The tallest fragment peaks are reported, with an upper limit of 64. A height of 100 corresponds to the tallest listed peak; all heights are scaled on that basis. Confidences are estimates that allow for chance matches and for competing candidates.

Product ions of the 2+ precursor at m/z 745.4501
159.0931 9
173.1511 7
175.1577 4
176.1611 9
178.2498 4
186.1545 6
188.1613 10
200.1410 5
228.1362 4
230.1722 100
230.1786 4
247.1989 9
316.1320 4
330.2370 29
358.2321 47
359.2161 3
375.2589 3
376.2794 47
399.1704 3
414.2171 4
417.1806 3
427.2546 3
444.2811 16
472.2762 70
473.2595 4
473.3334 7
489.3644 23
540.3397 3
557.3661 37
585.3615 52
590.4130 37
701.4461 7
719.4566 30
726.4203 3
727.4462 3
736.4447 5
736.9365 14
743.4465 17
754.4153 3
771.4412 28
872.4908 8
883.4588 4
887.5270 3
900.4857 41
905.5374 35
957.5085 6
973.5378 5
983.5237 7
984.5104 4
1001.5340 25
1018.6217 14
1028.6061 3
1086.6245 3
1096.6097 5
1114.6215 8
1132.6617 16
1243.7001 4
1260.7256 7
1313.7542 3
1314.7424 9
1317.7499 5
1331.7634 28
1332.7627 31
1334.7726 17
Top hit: [TMT6plex]-QNLWETLK[TMT6plex], high, 99%
Elemental formula: C63[13C]8H114N14[15N]2O18
Calculated monoisotopic mass: 1488.8706 Da
Precursor error: +10.1 ppm
Explained intensity: 80%
Cleavages seen: 7 of 7
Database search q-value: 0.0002
Organism: Desulfitobacterium hafniense
Observed mass: 1488.886 Da
Order not shown by the fragments: none
Matched peaks:
imm. W 159.0931
internal NL-CO 200.1410
internal NL 228.1362
tag ion 230.1722
internal WE 316.1320
a1 330.2370
b1 358.2321
y1 376.2794
internal WET-H2O 399.1704
internal NLW 414.2171
internal WET 417.1806
a2 444.2811
b2 472.2762
y2 489.3644
a3 557.3661
b3 585.3615
y3 590.4130
y4-H2O 701.4461
y4 719.4566
prec-H2O^2+ 736.4447
prec-NH3^2+ 736.9365
a4 743.4465
b4-NH3 754.4153
b4 771.4412
a5 872.4908
b5-NH3 883.4588
y5-H2O 887.5270
b5 900.4857
y5 905.5374
a6 973.5378
b6-H2O 983.5237
b6-NH3 984.5104
b6 1001.5340
y6 1018.6217
a7 1086.6245
b7-H2O 1096.6097
b7 1114.6215
y7 1132.6617

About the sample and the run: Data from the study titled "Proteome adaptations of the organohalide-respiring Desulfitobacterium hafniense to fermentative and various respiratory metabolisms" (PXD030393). Organism: Desulfitobacterium hafniense DCB-2. Sample conditions: strain: DCB-2; material: cells; extract: OFF-Gel peptide fraction; fraction: 07. Proteins were proteolysed with trypsin. Acquired on Orbitrap Fusion Lumos with HCD.